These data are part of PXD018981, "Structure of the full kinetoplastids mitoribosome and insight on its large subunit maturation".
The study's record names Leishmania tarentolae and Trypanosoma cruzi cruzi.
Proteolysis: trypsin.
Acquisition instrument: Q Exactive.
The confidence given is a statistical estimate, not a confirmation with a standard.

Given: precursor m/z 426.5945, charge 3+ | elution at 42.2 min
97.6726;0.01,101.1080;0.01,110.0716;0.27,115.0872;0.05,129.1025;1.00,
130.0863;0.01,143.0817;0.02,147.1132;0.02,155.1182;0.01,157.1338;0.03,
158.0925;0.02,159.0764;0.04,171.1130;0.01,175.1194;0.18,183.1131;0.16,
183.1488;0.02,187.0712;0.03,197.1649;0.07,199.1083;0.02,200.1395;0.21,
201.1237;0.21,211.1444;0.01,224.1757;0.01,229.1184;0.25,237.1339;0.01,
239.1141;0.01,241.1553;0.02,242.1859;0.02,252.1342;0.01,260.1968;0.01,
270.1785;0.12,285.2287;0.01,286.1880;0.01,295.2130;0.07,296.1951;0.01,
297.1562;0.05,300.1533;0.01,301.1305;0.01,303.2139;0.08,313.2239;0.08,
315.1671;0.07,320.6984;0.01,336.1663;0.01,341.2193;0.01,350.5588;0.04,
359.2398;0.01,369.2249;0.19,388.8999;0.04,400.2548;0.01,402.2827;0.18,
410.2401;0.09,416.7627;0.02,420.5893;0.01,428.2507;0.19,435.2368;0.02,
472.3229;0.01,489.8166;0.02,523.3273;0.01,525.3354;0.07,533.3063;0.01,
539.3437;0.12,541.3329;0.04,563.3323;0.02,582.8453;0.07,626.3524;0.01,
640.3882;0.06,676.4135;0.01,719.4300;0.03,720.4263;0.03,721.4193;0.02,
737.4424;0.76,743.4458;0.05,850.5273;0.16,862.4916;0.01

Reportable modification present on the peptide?
None to report.

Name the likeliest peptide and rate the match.
- LDAKLPTHVKR: 0.99

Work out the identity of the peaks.
737.4424 (y6), 110.0716 (immonium H), 229.1184 (b2), 200.1395 (internal AK), 201.1237 (a2), 428.2507 (b4), 369.2249 (y6(2+)), 175.1194 (y1), 402.2827 (y3), 850.5273 (y7), 539.3437 (y4), 270.1785 (y4(2+)), 410.2401 (b4-H2O), 313.2239 (internal AKL), 303.2139 (y2), 315.1671 (internal DAK), 525.3354 (y9(2+)), 582.8453 (y10(2+)), 640.3882 (y5), 350.5588 (y9(3+)), 388.8999 (y10(3+)), 159.0764 (internal DA-CO), 541.3329 (b5), 187.0712 (internal DA), 719.4300 (y6-H2O), 183.1488 (internal LP-CO), 489.8166 (y8(2+)), 721.4193 (b7-H2O), 435.2368 (internal PTHV), 199.1083 (internal PT), 416.7627 (y7-H2O(2+)), 242.1859 (internal KL), 158.0925 (y1-NH3), 563.3323 (internal PTHVK), 101.1080 (immonium K), 400.2548 (a4), 523.3273 (b5-H2O), 237.1339 (internal HV), 336.1663 (internal PTH), 171.1130 (internal PT-CO), 320.6984 (y5(2+)), 286.1880 (y2-NH3), 300.1533 (b3), 420.5893 (precursor-H2O(3+)), 239.1141 (internal TH), 211.1444 (internal LP)